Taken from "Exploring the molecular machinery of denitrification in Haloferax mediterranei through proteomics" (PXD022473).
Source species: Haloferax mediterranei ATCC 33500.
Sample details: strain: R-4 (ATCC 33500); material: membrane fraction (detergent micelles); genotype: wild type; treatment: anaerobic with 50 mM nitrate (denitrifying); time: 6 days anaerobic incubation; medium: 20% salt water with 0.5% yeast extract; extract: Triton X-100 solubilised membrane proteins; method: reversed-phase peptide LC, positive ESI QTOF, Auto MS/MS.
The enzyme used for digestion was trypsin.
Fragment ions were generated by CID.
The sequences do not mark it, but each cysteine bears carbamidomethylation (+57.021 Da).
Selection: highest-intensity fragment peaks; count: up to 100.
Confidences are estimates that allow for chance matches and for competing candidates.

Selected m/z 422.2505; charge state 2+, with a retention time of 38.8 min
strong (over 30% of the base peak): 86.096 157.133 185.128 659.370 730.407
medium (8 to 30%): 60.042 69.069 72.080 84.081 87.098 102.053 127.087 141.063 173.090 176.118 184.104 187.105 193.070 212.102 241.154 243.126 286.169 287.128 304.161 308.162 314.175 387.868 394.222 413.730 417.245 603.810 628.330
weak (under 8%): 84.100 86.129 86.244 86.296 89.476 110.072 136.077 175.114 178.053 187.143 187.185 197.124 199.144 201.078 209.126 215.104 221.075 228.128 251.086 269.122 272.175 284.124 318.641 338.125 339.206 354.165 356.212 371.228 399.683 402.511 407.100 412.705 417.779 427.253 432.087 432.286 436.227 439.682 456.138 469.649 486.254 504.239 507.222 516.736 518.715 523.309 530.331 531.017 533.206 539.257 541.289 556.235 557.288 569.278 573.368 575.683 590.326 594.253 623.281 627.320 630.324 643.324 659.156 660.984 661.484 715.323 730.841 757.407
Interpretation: IAELIER
Match probability: 0.99
Modifications: none | Elemental formula: C37H66N10O12 | Monoisotopic mass: 842.4862 Da | Precursor mass error: +0.3 ppm | Share of listed intensity explained: 39% | Cleavages seen: 5 of 6 | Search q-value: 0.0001 | Protein: Transcription regulator (HFX_0541, I3R208) | Protein positions: 122-128 | Observed mass: 842.486 Da
Fragment matches: 304.161 (y2 +ER) | 417.245 (y3 +I) | 530.331 (y4 +L) | 659.370 (y5 +E) | 730.407 (y6 +A) | 185.128 (b2 +IA) | 427.253 (b4 +EL) | 157.133 (a2) | 86.096 (L/I immonium)